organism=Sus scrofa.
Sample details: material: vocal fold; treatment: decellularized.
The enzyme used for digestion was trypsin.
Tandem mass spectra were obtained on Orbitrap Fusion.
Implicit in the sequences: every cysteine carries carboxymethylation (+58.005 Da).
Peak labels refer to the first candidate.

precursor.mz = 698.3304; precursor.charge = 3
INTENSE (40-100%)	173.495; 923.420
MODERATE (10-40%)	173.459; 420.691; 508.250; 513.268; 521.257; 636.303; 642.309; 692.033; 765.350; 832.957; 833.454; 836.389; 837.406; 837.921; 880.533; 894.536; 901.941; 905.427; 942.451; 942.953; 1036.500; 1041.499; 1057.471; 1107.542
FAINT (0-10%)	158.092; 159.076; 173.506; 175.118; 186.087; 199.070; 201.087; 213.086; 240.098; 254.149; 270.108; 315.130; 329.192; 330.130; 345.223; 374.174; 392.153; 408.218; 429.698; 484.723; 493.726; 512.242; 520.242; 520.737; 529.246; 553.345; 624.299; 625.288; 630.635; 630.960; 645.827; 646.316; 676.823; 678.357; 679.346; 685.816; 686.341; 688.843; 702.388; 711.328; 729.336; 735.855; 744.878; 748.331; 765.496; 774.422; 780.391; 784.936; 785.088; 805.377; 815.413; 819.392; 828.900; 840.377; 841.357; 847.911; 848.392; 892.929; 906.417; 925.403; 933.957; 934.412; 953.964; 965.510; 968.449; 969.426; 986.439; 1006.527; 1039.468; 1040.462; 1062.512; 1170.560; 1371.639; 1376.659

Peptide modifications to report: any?
No modifications to list.

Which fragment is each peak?
y1 +R (175.118), y4 +GFE (508.250), y6 +QE (765.350), y7 +A (836.389), y8 +S (923.420), y9 +L (1036.500), y10 +A (1107.542), b6 (642.309), b7 +S (729.336), b9 +EQ (986.439), b10 +A (1057.471), b11 +L (1170.560), y1-NH3 (158.092), y6-NH3 (748.331), y6-H2O++ (374.174), b6-H2O (624.299), b6-NH3 (625.288), b7-H2O (711.328), b8-H2O (840.377), b8-NH3 (841.357), b10-H2O (1039.468), int(QEG) (315.130), int(AEE) (330.130), b10-H2O isotope (1040.462)

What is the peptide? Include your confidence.
QLAEEASEQALSAQEGFER
Match probability: 99%

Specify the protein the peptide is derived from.
Laminin subunit beta-3 (A0A4X1THV0), residues 1063 to 1081; number of other genes with the same peptide: 15.

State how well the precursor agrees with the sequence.
Calculation gives m/z 698.3309, hence an error of -0.7 ppm.

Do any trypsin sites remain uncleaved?
No.

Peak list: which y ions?
y1, y4, y6, y7, y8, y9 and y10.